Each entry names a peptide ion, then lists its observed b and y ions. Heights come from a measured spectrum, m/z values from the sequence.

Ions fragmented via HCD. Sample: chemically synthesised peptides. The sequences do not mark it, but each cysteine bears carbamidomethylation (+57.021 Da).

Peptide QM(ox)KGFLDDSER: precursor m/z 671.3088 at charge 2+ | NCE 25
* 175.12 | 16.7 (y1)
* 276.10 | 33.3 (b2)
* 391.19 | 50.0 (y3)
* 506.22 | 50.0 (y4)
* 533.76 | 50.0 (y9++)
* 607.28 | 16.7 (y10++)
* 621.25 | 50.0 (y5)
* 734.33 | 50.0 (y6)
* 881.40 | 33.3 (y7)
* 938.42 | 100.0 (y8)
* 1066.52 | 66.7 (y9)

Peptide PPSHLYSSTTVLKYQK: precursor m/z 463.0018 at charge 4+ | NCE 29
* 147.11 | 25.9 (y1)
* 195.11 | 3.7 (b2)
* 210.11 | 14.8 (b4++)
* 266.65 | 14.8 (b5++)
* 275.17 | 7.4 (y2)
* 283.67 | 7.4 (y4++)
* 340.21 | 14.8 (y5++)
* 348.18 | 14.8 (b6++)
* 389.74 | 7.4 (y6++)
* 391.70 | 11.1 (b7++)
* 419.20 | 100.0 (b4)
* 438.23 | 51.9 (y3)
* 440.27 | 7.4 (y7++)
* 490.79 | 11.1 (y8++)
* 523.29 | 18.5 (y13+++)
* 532.29 | 40.7 (b5)
* 534.31 | 25.9 (y9++)
* 536.26 | 11.1 (b10++)
* 552.30 | 11.1 (y14+++)
* 566.33 | 51.9 (y4)
* 577.82 | 62.9 (y10++)
* 584.65 | 70.4 (y15+++)
* 659.36 | 55.6 (y11++)
* 679.41 | 74.1 (y5)
* 695.35 | 7.4 (b6)
* 715.90 | 11.1 (y12++)
* 778.48 | 25.9 (y6)
* 782.38 | 7.4 (b7)
* 784.43 | 7.4 (y13++)
* 827.94 | 3.7 (y14++)
* 869.42 | 7.4 (b8)
* 879.53 | 14.8 (y7)
* 970.46 | 3.7 (b9)
* 980.58 | 7.4 (y8)
* 1067.61 | 7.4 (y9)
* 1071.51 | 7.4 (b10)

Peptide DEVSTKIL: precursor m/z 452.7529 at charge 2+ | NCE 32
* 132.10 | 12.0 (y1)
* 245.08 | 100.0 (b2)
* 245.19 | 6.0 (y2)
* 330.72 | 2.0 (y6++)
* 344.15 | 9.0 (b3)
* 373.28 | 15.0 (y3)
* 431.18 | 2.0 (b4)
* 474.33 | 8.0 (y4)
* 561.36 | 29.0 (y5)
* 660.43 | 16.0 (y6)
* 773.40 | 4.0 (b7)

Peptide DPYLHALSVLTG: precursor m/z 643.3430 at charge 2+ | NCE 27
* 177.09 | 100.0 (y2)
* 290.17 | 18.0 (y3)
* 376.15 | 7.0 (b3)
* 476.27 | 6.0 (y5)
* 555.30 | 15.0 (b10++)
* 605.83 | 20.0 (b11++)
* 626.29 | 9.0 (b5)
* 697.33 | 11.0 (b6)
* 810.41 | 20.0 (b7)
* 897.45 | 22.0 (b8)
* 996.51 | 31.0 (b9)
* 1109.60 | 44.0 (b10)